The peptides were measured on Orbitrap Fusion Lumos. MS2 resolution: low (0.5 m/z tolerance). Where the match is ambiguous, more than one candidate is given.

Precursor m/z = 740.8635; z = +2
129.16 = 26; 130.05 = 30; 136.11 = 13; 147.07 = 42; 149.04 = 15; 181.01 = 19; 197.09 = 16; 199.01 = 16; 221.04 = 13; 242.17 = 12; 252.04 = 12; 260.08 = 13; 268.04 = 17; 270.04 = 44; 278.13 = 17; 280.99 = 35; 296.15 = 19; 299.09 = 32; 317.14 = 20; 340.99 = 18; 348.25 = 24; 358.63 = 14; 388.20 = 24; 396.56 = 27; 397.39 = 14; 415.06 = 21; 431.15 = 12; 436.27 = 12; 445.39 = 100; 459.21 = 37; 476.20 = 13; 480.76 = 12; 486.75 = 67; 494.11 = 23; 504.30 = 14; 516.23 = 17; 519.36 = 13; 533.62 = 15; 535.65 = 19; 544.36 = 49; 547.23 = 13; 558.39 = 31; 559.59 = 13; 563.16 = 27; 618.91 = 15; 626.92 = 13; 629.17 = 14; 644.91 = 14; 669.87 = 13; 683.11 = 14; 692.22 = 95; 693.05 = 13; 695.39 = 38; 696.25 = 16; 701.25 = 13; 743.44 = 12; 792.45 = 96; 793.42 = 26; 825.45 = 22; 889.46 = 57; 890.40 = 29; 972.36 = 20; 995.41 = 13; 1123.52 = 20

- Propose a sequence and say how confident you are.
  (pyro)-QIADT(ph)PPHVAAGLK
Confidence: 99%

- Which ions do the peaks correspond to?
  445.39: y9++ | 792.45: y8+ | 692.22: precursor-H3PO4++ | 486.75: y10-H3PO4++ | 889.46: y9+ | 544.36: y11-H3PO4++ | 147.07: y1+ | 695.39: y7+ | 459.21: y5+ | 299.09: y3-H2O+ | 558.39: y6+ | 130.05: y1-NH3+ | 890.40: y9+ iso1 | 129.16: y1-H2O+ | 793.42: y8+ iso1 | 388.20: y4+ | 348.25: y7++ | 494.11: b5-H3PO4+ | 317.14: y3+ | 1123.52: b12-H3PO4+ | 296.15: b3+ | 268.04: a3+ | 278.13: b3-H2O+ | 197.09: a2+ | 696.25: y7+ iso1 | 618.91: b13-H3PO4++ | 559.59: y6+ iso1 | 260.08: y2+ | 995.41: b10-H3PO4+ | 242.17: y2-H2O+

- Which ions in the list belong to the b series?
  b3.

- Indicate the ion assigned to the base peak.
  The peak at m/z 445.39 is the ion y9++, which here means the last 9 residues (PPHVAAGLK), charge 2+.

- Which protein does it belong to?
  Splicing factor 45 (Rbm17, Q8JZX4), residues 67 to 80.

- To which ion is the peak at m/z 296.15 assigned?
  You are looking at b3+ at m/z 296.15, which corresponds to the first 3 residues (QIA), charge 1+.